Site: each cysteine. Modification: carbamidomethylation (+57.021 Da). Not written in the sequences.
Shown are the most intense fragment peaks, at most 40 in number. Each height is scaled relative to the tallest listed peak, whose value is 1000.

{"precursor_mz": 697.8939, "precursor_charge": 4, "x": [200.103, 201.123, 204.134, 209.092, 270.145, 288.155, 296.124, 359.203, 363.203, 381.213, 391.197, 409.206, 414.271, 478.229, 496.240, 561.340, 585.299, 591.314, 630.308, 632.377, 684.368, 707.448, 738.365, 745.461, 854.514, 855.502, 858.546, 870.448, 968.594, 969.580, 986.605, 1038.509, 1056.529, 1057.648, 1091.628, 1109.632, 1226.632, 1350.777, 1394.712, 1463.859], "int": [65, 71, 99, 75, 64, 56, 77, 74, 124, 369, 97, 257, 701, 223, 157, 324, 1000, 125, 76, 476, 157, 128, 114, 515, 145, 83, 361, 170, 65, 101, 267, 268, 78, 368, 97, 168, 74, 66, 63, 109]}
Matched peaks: y3+ +SPR at 359.203, y5+ +PE at 585.299, y6+ +V at 684.368, y7+ +W at 870.448, y8+ +W at 1056.529, y10+ +GI at 1226.632, b7+ at 707.448, b8+ +F at 854.514, b11+ +PSA at 1109.632, b13+ +IQ at 1350.777, b14+ +L at 1463.859, y8-H2O+ at 1038.509, b11-H2O+ at 1091.628
Best candidate: IPALLQAFPSAIQLVGIWWVPESPR, 90%
Calculated monoisotopic mass: 2787.5476 Da | Mass error: -0.4 ppm | Bonds covered: 11 of 24 | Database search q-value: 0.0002 | Source protein: Major facilitator superfamily (MFS) profile domain-containing protein (SMACR_08038, A0A8S8ZRH2) | Protein positions: 202-226 | Taxon: Sordaria macrospora

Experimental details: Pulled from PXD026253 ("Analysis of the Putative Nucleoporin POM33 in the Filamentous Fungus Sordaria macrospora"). The origin of the sample is Sordaria macrospora. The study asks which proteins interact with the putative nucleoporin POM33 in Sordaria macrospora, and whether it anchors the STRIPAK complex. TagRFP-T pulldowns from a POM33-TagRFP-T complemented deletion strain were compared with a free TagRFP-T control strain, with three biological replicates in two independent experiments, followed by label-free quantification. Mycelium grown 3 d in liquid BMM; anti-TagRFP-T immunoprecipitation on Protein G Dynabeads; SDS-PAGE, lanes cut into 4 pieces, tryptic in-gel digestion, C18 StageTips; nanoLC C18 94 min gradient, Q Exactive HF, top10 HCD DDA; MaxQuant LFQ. The sample: material: mycelium; medium: biomalt maize medium (BMM), liquid; time: 3 days growth; extract: anti-TagRFP-T pulldown, in-gel tryptic digest. Digestion of the proteins employed trypsin. Mass spectrometer: Q Exactive HF. Fragment m/z values are singly charged equivalents where a charge could be assigned, and as recorded otherwise.